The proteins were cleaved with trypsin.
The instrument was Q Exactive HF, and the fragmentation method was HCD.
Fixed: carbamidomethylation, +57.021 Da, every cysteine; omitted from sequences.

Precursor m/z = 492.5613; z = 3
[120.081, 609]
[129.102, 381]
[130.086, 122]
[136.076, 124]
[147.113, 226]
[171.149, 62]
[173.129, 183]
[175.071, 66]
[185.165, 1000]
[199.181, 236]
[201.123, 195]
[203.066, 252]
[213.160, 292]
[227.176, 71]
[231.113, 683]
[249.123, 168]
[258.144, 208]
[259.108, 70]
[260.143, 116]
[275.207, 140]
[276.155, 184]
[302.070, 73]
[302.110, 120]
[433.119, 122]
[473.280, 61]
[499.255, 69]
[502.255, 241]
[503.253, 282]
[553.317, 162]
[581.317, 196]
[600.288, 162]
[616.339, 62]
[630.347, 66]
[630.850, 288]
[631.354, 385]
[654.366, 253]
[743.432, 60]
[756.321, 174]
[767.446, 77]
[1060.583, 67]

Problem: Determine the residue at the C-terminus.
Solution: K = lysine.

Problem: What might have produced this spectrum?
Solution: EFSDDDLTFMKK (99%)

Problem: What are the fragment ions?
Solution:
imm F 120.081
y1-18 129.102
y1-17 130.086
y1 147.113
a2 249.123
b2-18 259.108
y2 275.207
int(SDDD) 433.119
y8^2 499.255
y4 553.317
y10^2 600.288
y5 654.366
y6 767.446

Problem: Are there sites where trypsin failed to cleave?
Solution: n = 1; after K11.

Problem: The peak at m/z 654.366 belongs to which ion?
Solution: Peak at m/z 654.366, assigned y5: the last 5 residues (TFMKK), charge 1+.

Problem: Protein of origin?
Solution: Proline iminopeptidase (BSQ49_01000, A0A3Q8CXV6, Liquorilactobacillus hordei), residues 152 to 163.